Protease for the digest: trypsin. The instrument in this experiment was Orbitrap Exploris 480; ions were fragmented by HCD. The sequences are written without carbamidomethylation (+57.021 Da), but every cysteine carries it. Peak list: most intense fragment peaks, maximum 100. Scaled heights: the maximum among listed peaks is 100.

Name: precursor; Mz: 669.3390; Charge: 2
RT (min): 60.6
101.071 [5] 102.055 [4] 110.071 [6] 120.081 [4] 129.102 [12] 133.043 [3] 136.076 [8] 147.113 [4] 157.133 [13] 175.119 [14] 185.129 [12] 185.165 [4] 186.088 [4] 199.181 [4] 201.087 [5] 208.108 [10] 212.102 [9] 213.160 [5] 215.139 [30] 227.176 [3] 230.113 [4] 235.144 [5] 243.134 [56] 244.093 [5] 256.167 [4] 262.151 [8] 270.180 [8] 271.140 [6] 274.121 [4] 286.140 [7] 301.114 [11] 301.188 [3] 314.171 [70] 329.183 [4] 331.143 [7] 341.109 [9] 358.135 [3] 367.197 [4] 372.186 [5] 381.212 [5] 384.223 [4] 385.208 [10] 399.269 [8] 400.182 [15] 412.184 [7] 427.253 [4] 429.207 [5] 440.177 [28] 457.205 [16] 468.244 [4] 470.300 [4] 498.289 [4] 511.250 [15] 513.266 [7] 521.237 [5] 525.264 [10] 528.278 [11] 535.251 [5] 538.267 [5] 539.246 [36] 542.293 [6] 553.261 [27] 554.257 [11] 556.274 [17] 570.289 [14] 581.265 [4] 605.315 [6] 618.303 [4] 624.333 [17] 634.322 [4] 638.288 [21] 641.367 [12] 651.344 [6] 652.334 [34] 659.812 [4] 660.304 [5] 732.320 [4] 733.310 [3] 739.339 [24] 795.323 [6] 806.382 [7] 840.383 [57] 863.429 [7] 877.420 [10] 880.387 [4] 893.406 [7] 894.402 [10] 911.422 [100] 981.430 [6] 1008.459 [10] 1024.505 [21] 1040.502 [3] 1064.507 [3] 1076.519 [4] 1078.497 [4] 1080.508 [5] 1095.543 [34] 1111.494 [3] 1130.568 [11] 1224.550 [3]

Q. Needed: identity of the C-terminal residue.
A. R, that is, arginine.

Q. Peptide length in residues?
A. 12 amino acid residues.

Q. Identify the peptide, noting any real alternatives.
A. LEAIATTGYNER
Confidence: confident

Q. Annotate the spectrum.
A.
911.422 y_8
314.171 b_3
840.383 y_7
243.134 b_2
1095.543 y_10
215.139 a_2
739.339 y_6
638.288 y_5
1024.505 y_9
175.119 y_1
157.133 int. AI-CO
185.129 int. AI
894.402 y_8-NH3
385.208 int. EAIA
136.076 Imm-Y
412.184 y_7-NH3++
893.406 y_8-H2O
201.087 int. EA
244.093 int. NE
498.289 b_5
427.253 b_4
256.167 int. AIA
470.300 a_5
581.265 y_4
102.055 Imm-E
Further peaks fit a co-eluting peptide: ASAVMAECSALAR [z=2] - b_3 230.113, b_4 329.183, b_7 660.304, y_7 806.382, y_8 877.420, y_9 1008.459